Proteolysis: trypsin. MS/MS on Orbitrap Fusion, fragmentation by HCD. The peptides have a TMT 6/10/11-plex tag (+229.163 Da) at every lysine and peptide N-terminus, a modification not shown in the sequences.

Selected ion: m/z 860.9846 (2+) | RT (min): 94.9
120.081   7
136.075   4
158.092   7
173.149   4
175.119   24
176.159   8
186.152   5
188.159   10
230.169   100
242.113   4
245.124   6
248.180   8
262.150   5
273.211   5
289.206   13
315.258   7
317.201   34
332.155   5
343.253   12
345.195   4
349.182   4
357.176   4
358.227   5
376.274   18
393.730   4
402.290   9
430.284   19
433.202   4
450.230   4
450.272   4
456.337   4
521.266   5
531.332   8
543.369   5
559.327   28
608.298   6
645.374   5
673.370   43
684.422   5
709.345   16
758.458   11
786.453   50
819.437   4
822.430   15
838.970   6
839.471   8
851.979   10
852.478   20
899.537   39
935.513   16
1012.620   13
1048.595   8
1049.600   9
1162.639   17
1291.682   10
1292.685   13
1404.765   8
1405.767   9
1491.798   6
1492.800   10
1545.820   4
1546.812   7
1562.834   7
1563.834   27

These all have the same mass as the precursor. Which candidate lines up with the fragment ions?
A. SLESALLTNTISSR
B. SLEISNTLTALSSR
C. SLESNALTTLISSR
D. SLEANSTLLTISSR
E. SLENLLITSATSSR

Choice E, SLENLLITSATSSR.

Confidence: 0.99
Marked peaks: cleaved tag (230.169), b5 (786.453), b4 (673.370), b6 (899.537), b1 (317.201), b3 (559.327), y1 (175.119), precursor-18^2 isotope (852.478), b2 (430.284), y11 (1162.639), y7 (709.345), y9 (935.513), y8 (822.430), b7 (1012.620), y12 isotope (1292.685), a1 (289.206), a5 (758.458), y12 (1291.682), precursor-18^2 (851.979), y13 isotope (1405.767), y10 isotope (1049.600), a2 (402.290), y10 (1048.595), y13 (1404.765), a3 (531.332), y1-17 (158.092), y2-17 (245.124), y6 (608.298), y3-17 (332.155), y2 (262.150), y5 (521.266), a4 (645.374), y4-17 (433.202), LEN internal (357.176), y3 (349.182), y4 (450.230)